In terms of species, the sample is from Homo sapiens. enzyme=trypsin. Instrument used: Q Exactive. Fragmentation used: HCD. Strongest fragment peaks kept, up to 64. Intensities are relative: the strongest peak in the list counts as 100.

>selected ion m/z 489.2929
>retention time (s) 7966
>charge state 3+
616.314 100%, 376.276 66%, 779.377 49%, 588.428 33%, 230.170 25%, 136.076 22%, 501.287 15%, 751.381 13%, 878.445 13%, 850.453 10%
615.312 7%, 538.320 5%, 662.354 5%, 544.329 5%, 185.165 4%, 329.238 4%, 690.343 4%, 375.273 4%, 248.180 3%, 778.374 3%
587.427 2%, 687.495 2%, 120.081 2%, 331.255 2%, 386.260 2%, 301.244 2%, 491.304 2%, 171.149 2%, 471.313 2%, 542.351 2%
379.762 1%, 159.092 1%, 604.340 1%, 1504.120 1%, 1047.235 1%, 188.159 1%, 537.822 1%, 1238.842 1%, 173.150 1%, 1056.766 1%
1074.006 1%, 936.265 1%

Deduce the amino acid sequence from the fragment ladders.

Precursor (3+) at m/z 489.2929: neutral mass 1464.857 Da.

The y ions, taken from the C-terminus, build up from water plus a proton (19.018):
y1 376.276: +357.258 = K(+229.16)
y3 588.428: +212.152 = a gap that may be L/I + V (this step gives no order)
y4 687.495: +99.067 = V
Final y -> MH+: 778.37 = unidentified residues

b series | from N-terminus | start H+ (1.007):
b1 329.238: +328.231 = V with the terminal +229.16
b2 386.260: +57.022 = G
b3 501.287: +115.027 = D
b4 616.314: +115.027 = D
b5 779.377: +163.063 = Y
b6 878.445: +99.068 = V
Difference between MH+ less water and the last b ion: 569.41 = unidentified residues

Partial sequence: [TMT6plex]-VGDDYV[212.152 Da]K[TMT6plex].

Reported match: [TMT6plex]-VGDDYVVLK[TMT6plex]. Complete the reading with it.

212.152: VL, 212.152 by calculation
The whole peptide comes to 1464.859 Da, against 1464.857 measured.

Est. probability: 0.99
Explained peaks: 136.076 Imm-Y; 230.170 whole tag; 301.244 a1; 329.238 b1; 376.276 y1; 386.260 b2; 501.287 b3; 588.428 y3; 616.314 b4; 687.495 y4; 751.381 a5; 779.377 b5; 850.453 a6; 878.445 b6